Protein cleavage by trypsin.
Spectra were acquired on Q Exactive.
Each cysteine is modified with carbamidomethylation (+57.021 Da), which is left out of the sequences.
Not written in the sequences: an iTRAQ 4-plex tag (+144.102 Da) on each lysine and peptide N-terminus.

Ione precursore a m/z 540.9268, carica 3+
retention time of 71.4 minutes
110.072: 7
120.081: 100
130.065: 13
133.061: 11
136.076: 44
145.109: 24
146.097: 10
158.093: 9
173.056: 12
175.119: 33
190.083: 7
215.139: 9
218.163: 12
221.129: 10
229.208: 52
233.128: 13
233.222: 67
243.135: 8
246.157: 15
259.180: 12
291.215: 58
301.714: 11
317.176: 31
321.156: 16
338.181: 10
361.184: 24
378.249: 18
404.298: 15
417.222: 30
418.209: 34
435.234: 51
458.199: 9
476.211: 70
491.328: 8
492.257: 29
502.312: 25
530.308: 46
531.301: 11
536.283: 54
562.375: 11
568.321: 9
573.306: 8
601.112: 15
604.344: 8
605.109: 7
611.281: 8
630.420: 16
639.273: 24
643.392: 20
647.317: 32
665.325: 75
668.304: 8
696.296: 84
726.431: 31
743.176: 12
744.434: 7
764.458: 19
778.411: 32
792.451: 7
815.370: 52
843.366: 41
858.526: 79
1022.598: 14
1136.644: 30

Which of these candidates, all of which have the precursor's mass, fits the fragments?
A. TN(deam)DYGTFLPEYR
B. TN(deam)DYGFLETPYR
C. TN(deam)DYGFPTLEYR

Chosen: B (TN(deam)DYGFLETPYR).

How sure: 99%
Identified fragments:
175.12: y1
338.18: y2
435.23: y3
536.28: y4
665.33: y5
778.41: y6
246.16: b1
361.18: b2
476.21: b3
639.27: b4
696.30: b5
843.37: b6
158.09: y1-17
321.16: y2-17
417.22: y3-18
418.21: y3-17
647.32: y5-18
458.20: b3-18
218.16: a1
611.28: a4
668.30: a5
815.37: a6
215.14: internal LE-28
243.14: internal LE
120.08: Imm-F
136.08: Imm-Y
145.11: whole tag